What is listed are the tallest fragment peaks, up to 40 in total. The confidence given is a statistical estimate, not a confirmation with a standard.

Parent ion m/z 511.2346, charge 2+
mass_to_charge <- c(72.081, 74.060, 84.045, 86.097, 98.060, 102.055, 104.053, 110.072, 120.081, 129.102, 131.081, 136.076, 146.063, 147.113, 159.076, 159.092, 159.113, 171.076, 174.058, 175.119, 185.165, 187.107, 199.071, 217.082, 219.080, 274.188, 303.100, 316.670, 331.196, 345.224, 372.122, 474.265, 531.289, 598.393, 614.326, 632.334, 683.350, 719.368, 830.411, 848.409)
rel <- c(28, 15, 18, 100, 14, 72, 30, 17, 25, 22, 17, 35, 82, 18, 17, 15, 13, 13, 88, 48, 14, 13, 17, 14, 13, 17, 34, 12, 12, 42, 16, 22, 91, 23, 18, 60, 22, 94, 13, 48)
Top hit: (+42.01)-MESTGEAVR
Conf.: 99%
Next best: n/a
Mods: acetylation on the N-terminus; Chemical formula: C40H68N12O17S; Calculated monoisotopic mass: 1020.4546 Da; Intensity explained: 70%; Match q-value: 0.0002; Precursor neutral mass: 1020.455 Da; Residues whose order the peaks leave open: none
Peak labels: Imm-V (72.081), Imm-T (74.060), Imm-E-H2O (84.045), Imm-E (102.055), Imm-M (104.053), int(TG-CO) (131.081), a1 (146.063), int(TG) (159.076), b1 (174.058), y1 (175.119), int(ES-H2O) (199.071), int(ES) (217.082), y2 (274.188), b2 (303.100), y6^2+ (316.670), y3 (345.224), b3-H2O (372.122), y4 (474.265), y5 (531.289), y6-H2O (614.326), y6 (632.334), y7 (719.368), y8 (848.409)

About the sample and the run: Species of origin: Arabidopsis thaliana. For digestion, trypsin was used. Spectrometer: Q Exactive HF. Charge deconvolution was applied to those fragments whose charge was readable.